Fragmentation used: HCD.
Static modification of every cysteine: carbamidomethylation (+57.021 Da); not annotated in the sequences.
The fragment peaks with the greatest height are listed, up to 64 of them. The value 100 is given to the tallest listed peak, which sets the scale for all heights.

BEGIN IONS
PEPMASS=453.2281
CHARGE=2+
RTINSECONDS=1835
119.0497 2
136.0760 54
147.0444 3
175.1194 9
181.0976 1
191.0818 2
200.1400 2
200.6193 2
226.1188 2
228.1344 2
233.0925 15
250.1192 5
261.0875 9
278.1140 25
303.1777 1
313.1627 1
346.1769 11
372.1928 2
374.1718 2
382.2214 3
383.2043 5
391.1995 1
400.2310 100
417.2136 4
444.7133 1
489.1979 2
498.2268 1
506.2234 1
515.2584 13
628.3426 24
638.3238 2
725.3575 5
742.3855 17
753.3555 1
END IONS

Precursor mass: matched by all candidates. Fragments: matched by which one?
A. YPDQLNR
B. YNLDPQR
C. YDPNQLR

It is B, YNLDPQR. Per candidate, the matched b and y ions number 2 for A, 9 for B and 2 for C.

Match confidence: 99%
Fragment annotation: 136.0760 [imm. Y]; 175.1194 [y1]; 200.1400 [internal NL-28]; 226.1188 [internal PQ]; 228.1344 [internal NL]; 250.1192 [a2]; 261.0875 [b2-17]; 278.1140 [b2]; 303.1777 [y2]; 374.1718 [b3-17]; 382.2214 [y3-18]; 383.2043 [y3-17]; 391.1995 [b3]; 400.2310 [y3]; 444.7133 [precursor-17^2+]; 489.1979 [b4-17]; 498.2268 [y4-17]; 506.2234 [b4]; 515.2584 [y4]; 628.3426 [y5]; 725.3575 [y6-17]; 742.3855 [y6]